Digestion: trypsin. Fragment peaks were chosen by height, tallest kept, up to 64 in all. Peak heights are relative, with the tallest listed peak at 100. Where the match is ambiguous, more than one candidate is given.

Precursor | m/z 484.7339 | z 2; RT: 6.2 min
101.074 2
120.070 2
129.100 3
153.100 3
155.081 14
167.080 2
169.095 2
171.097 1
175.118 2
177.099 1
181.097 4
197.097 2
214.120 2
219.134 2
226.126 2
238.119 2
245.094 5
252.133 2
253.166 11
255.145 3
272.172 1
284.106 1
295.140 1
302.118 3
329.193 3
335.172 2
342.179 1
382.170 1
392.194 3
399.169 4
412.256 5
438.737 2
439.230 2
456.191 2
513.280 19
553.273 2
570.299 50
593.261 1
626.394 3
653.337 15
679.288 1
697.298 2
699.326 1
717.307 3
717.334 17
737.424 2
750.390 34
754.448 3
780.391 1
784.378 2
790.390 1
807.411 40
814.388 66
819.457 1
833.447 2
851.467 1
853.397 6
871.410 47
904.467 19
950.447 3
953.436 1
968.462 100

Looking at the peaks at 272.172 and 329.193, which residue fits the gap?
The distance between the peaks is 57.021, which fits the residue mass of glycine (G), 57.021.

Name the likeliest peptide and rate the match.
- PGPM(+15.99)GPSGPR [99%]

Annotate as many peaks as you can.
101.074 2 n/a
120.070 2 n/a
129.100 3 n/a
153.100 3 n/a
155.081 14 b2
167.080 2 n/a
169.095 2 n/a
171.097 1 n/a
175.118 2 y1
177.099 1 n/a
181.097 4 n/a
197.097 2 n/a
214.120 2 n/a
219.134 2 n/a
226.126 2 n/a
238.119 2 n/a
245.094 5 internal PM(+15.99)
252.133 2 b3
253.166 11 n/a
255.145 3 y2-NH3
272.172 1 y2
284.106 1 n/a
295.140 1 n/a
302.118 3 internal GPM(+15.99)
329.193 3 y3
335.172 2 b4-CH4SO
342.179 1 n/a
382.170 1 n/a
392.194 3 b5-CH4SO
399.169 4 b4
412.256 5 n/a
438.737 2 n/a
439.230 2 n/a
456.191 2 b5
513.280 19 y5
553.273 2 y6-NH3
570.299 50 y6
593.261 1 n/a
626.394 3 n/a
653.337 15 y7-CH4SO
679.288 1 b8-H2O
697.298 2 b8
699.326 1 y7-H2O
717.307 3 n/a
717.334 17 y7
737.424 2 n/a
750.390 34 y8-CH4SO
754.448 3 n/a
780.391 1 n/a
784.378 2 n/a
790.390 1 n/a
807.411 40 y9-CH4SO
814.388 66 y8
819.457 1 n/a
833.447 2 n/a
851.467 1 n/a
853.397 6 y9-H2O
871.410 47 y9
904.467 19 n/a
950.447 3 n/a
953.436 1 n/a
968.462 100 precursor

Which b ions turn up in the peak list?
b2, b3, b4, b5 and b8.

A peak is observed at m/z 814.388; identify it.
It is y8 at m/z 814.388: the last 8 residues (PMGPSGPR), charge 1+.

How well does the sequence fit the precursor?
m/z (calc) = 484.7346; error = -1.3 ppm.